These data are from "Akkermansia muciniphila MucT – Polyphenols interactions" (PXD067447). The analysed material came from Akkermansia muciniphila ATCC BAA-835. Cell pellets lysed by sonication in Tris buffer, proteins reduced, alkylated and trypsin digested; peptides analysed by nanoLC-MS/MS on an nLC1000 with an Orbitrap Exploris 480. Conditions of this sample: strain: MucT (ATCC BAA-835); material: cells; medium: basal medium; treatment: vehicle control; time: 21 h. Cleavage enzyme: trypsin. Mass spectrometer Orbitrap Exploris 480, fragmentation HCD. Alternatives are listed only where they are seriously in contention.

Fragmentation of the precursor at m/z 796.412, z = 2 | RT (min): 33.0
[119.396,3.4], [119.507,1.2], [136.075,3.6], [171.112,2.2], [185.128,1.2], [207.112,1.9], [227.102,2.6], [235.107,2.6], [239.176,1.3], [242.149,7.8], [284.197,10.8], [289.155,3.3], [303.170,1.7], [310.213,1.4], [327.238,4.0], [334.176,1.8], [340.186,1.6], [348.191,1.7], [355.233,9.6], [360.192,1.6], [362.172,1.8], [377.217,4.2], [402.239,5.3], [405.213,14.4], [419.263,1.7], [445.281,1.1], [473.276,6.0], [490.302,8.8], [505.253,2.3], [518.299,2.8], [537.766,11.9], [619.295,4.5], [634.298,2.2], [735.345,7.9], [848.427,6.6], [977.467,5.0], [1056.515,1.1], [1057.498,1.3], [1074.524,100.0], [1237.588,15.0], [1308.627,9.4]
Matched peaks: 505.253 = y4; 634.298 = y5; 735.345 = y6; 848.427 = y7; 977.467 = y8; 1074.524 = y9; 537.766 = y9++; 1237.588 = y10; 619.295 = y10++; 1308.627 = y11; 171.112 = b2; 284.197 = b3; 355.233 = b4; 518.299 = b5; 1056.515 = y9-H2O; 1057.498 = y9-NH3; 327.238 = a4; 490.302 = a5; 185.128 = internal IA; 207.112 = internal AY-CO; 227.102 = internal PE; 235.107 = internal AY; 242.149 = internal GIA; 340.186 = internal PEI; 348.191 = internal IAY; 405.213 = internal GIAY; 136.075 = Y immonium
Peptide matches: {"LGIAYPEITEMQAR": "99%"}
Calculated monoisotopic mass: 1590.8076 Da
Intensity explained: 87%
From protein: Pyruvate, phosphate dikinase (Amuc_1974, B2UNS1)
Protein positions: 709-722
Taxon: Akkermansia muciniphila
Observed mass: 1590.809 Da